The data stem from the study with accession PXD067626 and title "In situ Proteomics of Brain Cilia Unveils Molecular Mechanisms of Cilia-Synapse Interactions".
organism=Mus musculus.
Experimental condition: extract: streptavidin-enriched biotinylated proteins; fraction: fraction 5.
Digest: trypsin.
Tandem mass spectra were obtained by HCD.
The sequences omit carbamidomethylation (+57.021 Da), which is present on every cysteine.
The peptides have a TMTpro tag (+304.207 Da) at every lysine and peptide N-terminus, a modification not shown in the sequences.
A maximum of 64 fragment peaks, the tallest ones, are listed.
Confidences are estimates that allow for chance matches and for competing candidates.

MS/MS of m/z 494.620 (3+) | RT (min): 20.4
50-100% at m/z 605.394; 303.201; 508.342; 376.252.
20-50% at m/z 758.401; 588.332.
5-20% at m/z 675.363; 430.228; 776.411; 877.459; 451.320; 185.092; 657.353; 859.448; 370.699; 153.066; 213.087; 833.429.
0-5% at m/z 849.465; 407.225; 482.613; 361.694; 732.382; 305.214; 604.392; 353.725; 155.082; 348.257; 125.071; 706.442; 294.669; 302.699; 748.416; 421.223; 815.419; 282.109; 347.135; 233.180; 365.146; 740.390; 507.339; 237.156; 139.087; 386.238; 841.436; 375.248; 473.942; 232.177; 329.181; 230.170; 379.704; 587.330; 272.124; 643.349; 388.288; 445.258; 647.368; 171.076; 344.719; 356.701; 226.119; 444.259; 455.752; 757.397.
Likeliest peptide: APDSTTPGK
Est. probability: 0.99
Modifications: only the fixed ones
Molecular formula: C52[13C]14H110N12[15N]4O21
Share of listed intensity explained: 79%
Backbone bonds with an ion: 7 of 8
Protein match: Brefeldin A-inhibited guanine nucleotide-exchange protein 1 (Arfgef1, G3X9K3)
Location: 116-124
Stretches of unproven order: P2-D3
Interpreted peaks: 155.08 = internal PG; 185.09 = internal PD-CO; 213.09 = internal PD; 303.20 = y3 2+; 305.21 = whole tag; 344.72 = y4-H2O 2+; 348.26 = a1; 353.73 = y4 2+; 376.25 = b1; 451.32 = y1; 508.34 = y2; 588.33 = b3; 605.39 = y3; 647.37 = a4; 657.35 = b4-H2O; 675.36 = b4; 706.44 = y4; 748.42 = a5; 758.40 = b5-H2O; 776.41 = b5; 849.47 = a6; 859.45 = b6-H2O; 877.46 = b6